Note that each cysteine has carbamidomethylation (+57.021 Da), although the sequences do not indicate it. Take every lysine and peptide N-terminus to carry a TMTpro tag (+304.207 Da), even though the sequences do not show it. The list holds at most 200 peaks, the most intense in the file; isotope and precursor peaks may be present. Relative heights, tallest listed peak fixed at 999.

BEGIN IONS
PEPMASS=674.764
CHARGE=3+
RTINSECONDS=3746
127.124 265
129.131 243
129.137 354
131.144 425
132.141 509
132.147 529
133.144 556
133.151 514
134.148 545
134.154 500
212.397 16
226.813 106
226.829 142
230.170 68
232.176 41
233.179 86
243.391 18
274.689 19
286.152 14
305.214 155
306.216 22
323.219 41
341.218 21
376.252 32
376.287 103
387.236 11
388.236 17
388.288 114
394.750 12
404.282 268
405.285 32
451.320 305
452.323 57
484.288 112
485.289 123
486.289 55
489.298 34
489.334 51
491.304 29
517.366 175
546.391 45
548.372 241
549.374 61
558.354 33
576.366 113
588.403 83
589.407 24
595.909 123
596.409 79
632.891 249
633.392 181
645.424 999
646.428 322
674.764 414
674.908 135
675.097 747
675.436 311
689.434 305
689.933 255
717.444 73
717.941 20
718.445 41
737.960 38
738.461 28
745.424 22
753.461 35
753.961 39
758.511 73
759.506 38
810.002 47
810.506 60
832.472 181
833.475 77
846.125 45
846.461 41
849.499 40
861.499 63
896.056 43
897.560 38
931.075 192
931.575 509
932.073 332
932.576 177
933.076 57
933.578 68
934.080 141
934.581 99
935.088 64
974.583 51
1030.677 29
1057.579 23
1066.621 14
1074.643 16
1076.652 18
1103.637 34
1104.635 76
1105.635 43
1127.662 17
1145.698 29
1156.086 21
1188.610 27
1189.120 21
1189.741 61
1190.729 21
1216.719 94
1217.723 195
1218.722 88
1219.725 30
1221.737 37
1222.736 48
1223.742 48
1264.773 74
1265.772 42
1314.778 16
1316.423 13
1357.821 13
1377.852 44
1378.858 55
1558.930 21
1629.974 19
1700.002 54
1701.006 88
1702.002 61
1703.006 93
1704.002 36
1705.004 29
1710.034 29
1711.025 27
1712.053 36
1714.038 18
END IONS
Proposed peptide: VIAEDKLPPK [99%]
Modified residues: only the fixed ones
Calculated mass: 2021.2706 Da
Intensity explained: 69%
Backbone bonds with an ion: 9 of 9
Measured neutral mass: 2021.270 Da
Stretches of unproven order: none
Ions assigned: 451.32 = y1 | 548.37 = y2 | 274.69 = y2^2 | 645.42 = y3 | 323.22 = y3^2 | 758.51 = y4 | 595.91 = y5^2 | 753.46 = y8^2 | 810.00 = y9^2 | 404.28 = b1 | 517.37 = b2 | 588.40 = b3 | 717.44 = b4 | 832.47 = b5 | 1264.77 = b6 | 632.89 = b6^2 | 1377.85 = b7 | 689.43 = b7^2 | 737.96 = b8^2 | 376.29 = a1 | 674.76 = precursor^3 | 546.39 = internal KL | 305.21 = whole tag | 127.12 = reporter | 129.13 = reporter | 129.14 = reporter | 131.14 = reporter | 132.14 = reporter | 132.15 = reporter | 133.14 = reporter | 133.15 = reporter | 134.15 = reporter | 134.15 = reporter | 306.22 = whole tag 13C | 405.29 = b1 13C | 452.32 = y1 13C | 549.37 = y2 13C | 589.41 = b3 13C | 596.41 = y5^2 13C | 633.39 = b6^2 13C | 646.43 = y3 13C | 675.10 = precursor^3 13C | 675.44 = precursor^3 13C2 | 689.93 = b7^2 13C | 718.45 = b4 13C | 738.46 = b8^2 13C | 753.96 = y8^2 13C | 810.51 = y9^2 13C | 833.48 = b5 13C | 1265.77 = b6 13C | 1378.86 = b7 13C

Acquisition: Enzyme: trypsin. Measured on Orbitrap Fusion Lumos.